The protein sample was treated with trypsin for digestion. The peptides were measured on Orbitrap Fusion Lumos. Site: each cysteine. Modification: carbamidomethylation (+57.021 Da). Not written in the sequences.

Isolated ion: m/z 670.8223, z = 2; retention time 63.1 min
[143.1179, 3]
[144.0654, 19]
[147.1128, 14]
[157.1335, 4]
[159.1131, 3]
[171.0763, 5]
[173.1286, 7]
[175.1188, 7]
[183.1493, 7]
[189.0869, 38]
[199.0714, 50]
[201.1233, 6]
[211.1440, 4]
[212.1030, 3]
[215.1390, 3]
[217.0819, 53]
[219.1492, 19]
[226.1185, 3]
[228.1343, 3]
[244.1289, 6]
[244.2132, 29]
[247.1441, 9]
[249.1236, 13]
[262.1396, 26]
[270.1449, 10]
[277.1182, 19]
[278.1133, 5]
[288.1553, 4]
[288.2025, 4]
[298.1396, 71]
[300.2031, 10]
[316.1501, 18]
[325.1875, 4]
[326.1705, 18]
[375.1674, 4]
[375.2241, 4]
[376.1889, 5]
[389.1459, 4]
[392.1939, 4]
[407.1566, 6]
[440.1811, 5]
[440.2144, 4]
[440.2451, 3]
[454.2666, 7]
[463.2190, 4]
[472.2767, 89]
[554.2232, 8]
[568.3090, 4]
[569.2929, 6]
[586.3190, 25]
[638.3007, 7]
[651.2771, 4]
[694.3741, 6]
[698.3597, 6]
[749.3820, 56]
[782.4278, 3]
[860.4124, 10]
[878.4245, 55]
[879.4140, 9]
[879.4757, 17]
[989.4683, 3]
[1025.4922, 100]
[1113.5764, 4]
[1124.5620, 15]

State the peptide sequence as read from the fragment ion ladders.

The 2+ precursor ion, m/z 670.8223, has neutral mass 1339.630 Da.

y series read C-terminus first; origin at water plus a proton (19.018):
y1 147.1128: +128.0950 = K
y2 262.1396: +115.0268 = D
y3 375.2241: +113.0845 = L/I
y4 472.2767: +97.0526 = P
y5 586.3190: +114.0423 = N
y6 749.3820: +163.0630 = Y
y7 878.4245: +129.0425 = E
y8 1025.4922: +147.0677 = F
y9 1124.5620: +99.0698 = V
Beyond the last y ion, up to the whole peptide (MH+): 216.08 = a gap consistent with D + T, or E + S

b-ion series, N-terminus onward, starting at 1.007 (a proton):
b2 217.0819: +216.0746 = a gap consistent with D + T, or E + S
b3 316.1501: +99.0682 = V
b4 463.2190: +147.0689 = F

These singly charged ions give only part of the sequence: (216.0746 Da)VFEYNPLDK. I and L are not distinguished.

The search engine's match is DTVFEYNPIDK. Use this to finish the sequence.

216.0746: DT, 216.075 by calculation
Total: 1339.630 Da calculated, 1339.630 Da from the precursor.

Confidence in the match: almost certain
Ions assigned: 147.1128 y1, 173.1286 int TV-CO, 183.1493 int PI-CO, 189.0869 a2, 199.0714 b2-H2O, 201.1233 int TV, 211.1440 int PI, 212.1030 int NP, 217.0819 b2, 219.1492 int VF-CO, 244.1289 y2-H2O, 247.1441 int VF, 249.1236 int FE-CO, 262.1396 y2, 277.1182 int FE, 278.1133 int YN, 288.1553 a3, 298.1396 b3-H2O, 316.1501 b3, 325.1875 int NPI, 326.1705 int PID, 375.1674 int YNP, 375.2241 y3, 376.1889 int VFE, 389.1459 int EYN-H2O, 407.1566 int EYN, 440.1811 int FEY, 440.2144 int NPID, 454.2666 y4-H2O, 463.2190 b4, 472.2767 y4, 554.2232 int FEYN, 568.3090 y5-H2O, 569.2929 y5-NH3, 586.3190 y5, 749.3820 y6, 860.4124 y7-H2O, 878.4245 y7, 1025.4922 y8, 1124.5620 y9